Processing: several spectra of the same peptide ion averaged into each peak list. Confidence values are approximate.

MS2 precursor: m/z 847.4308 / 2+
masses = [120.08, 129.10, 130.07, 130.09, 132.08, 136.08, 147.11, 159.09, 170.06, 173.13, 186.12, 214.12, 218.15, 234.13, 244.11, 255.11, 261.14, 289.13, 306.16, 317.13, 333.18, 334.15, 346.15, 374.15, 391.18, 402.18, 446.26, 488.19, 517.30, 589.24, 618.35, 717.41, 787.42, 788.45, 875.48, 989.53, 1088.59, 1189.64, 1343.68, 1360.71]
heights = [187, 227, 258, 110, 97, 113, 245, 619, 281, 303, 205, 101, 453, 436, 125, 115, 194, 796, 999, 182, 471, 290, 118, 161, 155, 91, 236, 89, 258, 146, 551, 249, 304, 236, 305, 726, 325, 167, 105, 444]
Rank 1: WFGNTVNSAVTAIDAK - 0.99
PTMs: none; Elemental formula: C76H116N20O24; Monoisotopic mass: 1692.8471 Da; Backbone bonds with an ion: 14 of 15; Source protein: Uncharacterized protein YncE (yncE, P76116); Position in protein: 104-119; Organism: Escherichia coli; Stretches of unproven order: W1-F2
What each peak is: {"120.08": "imm(F)", "129.10": "y1-H2O", "130.09": "y1-NH3", "147.11": "y1", "159.09": "imm(W)", "186.12": "internal-VN-CO", "214.12": "internal-VN", "218.15": "y2", "306.16": "a2", "333.18": "y3", "334.15": "b2", "391.18": "b3", "446.26": "y4", "488.19": "b4-NH3", "517.30": "y5", "589.24": "b5-NH3", "618.35": "y6", "717.41": "y7", "788.45": "y8", "875.48": "y9", "989.53": "y10", "1088.59": "y11", "1189.64": "y12", "1343.68": "b13-H2O", "1360.71": "y14"}

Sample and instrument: This sample is of Escherichia coli origin. The experiment used HCD for fragmentation.